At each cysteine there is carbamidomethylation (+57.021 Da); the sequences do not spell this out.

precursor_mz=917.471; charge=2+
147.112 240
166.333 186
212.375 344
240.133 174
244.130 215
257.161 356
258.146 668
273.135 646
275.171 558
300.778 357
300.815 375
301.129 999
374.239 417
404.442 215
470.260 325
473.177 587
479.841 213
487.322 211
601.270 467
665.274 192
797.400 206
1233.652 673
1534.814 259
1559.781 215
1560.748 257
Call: HYGDKPVGMGGTFLVQK (prob. 0.99)
Formula: C83H128N22O23S | Calculated monoisotopic mass: 1832.9243 Da | Cleavages seen: 8 of 16 | Precursor neutral mass: 1832.927 Da | Residues whose order the peaks leave open: H1-Y2, G3-D4, P6-V7, G8-F13
Fragment annotation:
147.112	y1
275.171	y2
374.239	y3
487.322	y4
1233.652	y12
301.129	b2
473.177	b4
601.270	b5
797.400	b7
1559.781	b15
257.161	y2-H2O
258.146	y2-NH3
273.135	a2
244.130	internal DK

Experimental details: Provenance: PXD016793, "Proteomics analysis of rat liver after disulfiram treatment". The biological material was derived from Rattus norvegicus. Sample conditions: strain: Sprague-Dawley; material: liver; treatment: disulfiram; dose: 100 mg/kg body weight; medium: standard diet; time: 12 weeks. Digestion protease: trypsin. MS/MS on Q Exactive, fragmentation by HCD.